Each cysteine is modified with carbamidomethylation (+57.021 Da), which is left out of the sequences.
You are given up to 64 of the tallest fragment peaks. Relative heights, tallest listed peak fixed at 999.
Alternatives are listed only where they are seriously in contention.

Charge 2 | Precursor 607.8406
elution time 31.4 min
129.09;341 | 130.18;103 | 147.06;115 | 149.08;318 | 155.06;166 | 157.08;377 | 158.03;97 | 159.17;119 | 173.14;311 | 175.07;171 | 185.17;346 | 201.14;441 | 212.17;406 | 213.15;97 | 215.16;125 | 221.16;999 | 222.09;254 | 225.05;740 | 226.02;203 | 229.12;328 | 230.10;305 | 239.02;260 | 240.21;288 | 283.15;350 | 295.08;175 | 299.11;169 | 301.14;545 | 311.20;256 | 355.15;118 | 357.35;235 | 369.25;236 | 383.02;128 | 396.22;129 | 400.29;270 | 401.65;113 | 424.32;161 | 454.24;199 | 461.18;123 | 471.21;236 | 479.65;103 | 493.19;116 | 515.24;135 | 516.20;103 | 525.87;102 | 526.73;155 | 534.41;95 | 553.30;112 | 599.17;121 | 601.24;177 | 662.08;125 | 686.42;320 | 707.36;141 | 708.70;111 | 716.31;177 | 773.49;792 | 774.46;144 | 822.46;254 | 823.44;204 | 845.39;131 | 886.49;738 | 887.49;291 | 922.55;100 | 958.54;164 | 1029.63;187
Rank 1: AGTVLSSQAVGPK
Reliability: 99%
PTMs: none; Explained intensity: 33%; Cleavages seen: 8 of 12; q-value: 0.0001; Measured neutral mass: 1213.667 Da; Residues the ladder does not order: A1-G2, T3-V4, S7-Q8, G11-P12
Fragment annotation: b2 (129.09); y1 (147.06); b3-H2O (212.17); y3-H2O (283.15); y3 (301.14); b4-H2O (311.20); y4 (400.29); b5-H2O (424.32); y5-NH3 (454.24); y5 (471.21); y7 (686.42); y8 (773.49); y8 isotope (774.46); y9 (886.49); y9 isotope (887.49)

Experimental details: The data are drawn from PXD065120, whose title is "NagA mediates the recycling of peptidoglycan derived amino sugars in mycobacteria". Sample organism: Mycolicibacterium smegmatis. Protease used: trypsin. Run on Orbitrap Fusion. The fragment scans are low resolution (about ±0.5 m/z).